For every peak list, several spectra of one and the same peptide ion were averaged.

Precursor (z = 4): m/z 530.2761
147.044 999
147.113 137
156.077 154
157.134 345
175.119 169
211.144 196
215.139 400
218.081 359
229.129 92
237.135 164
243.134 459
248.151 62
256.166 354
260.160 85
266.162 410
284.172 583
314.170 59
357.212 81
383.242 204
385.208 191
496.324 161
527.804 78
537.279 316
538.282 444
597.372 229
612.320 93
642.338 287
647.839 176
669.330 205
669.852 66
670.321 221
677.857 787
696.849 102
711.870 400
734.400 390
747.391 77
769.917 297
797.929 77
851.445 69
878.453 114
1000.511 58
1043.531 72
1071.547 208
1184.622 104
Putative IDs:
  AAIEY(+31.99)AIANDRDSVTLVHK, 99%
Calculated monoisotopic mass: 2117.0753 Da
Matched intensity: 40%
From protein: Isocitrate dehydrogenase [NADP] (icd, P08200)
Protein positions: 212-230
Explained peaks: 147.113 (y1) | 256.166 (b3) | 266.162 (y2-H2O) | 284.172 (y2) | 314.170 (int AIE) | 357.212 (a4) | 383.242 (y3) | 385.208 (b4) | 496.324 (y4) | 527.804 (y9 2+) | 597.372 (y5) | 642.338 (y11 2+) | 677.857 (y12 2+) | 734.400 (y13 2+) | 769.917 (y14 2+)

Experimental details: Source species: Escherichia coli. Ion dissociation was performed by HCD.